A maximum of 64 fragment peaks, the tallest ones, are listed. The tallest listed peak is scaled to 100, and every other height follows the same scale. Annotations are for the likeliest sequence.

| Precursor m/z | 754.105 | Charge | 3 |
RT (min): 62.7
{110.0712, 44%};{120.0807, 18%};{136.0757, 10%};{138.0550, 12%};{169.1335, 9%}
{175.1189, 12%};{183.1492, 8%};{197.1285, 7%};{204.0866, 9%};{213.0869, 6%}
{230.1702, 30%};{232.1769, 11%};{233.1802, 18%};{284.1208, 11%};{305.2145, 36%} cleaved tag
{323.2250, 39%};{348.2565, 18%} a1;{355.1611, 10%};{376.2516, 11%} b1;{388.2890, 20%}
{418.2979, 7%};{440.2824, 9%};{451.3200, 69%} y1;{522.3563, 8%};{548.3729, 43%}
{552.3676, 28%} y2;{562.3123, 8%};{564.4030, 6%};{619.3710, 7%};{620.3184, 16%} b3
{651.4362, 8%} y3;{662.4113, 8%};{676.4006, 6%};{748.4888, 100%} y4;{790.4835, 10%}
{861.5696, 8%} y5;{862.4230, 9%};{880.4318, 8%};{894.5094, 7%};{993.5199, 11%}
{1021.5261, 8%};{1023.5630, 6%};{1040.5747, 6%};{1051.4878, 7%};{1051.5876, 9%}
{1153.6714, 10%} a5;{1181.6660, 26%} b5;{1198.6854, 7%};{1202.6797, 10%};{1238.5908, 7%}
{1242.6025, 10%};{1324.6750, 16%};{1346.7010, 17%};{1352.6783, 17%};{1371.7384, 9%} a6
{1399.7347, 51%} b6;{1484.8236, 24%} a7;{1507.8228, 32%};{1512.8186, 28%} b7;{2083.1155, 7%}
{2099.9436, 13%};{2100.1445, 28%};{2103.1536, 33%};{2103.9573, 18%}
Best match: (tmtpro)-AEDK(tmtpro)EW(diox)IPVTK(tmtpro)
Assignment confidence: highly likely, 90%
Formula: C84[13C]21H169N17[15N]6O30; Theoretical neutral mass: 2259.2932 Da; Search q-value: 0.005; Residues the ladder does not order: E2-D3, K4-E5

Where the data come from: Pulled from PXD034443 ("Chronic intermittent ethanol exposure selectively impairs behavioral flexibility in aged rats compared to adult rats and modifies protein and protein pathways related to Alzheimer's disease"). organism=Rattus norvegicus. The sample: material: hippocampus; time: aged (70 weeks old at start); tmt mix: ethanol gavage and water gavage rats; fraction: 17. Peptides were produced with trypsin as the protease. The instrument used was Q Exactive HF.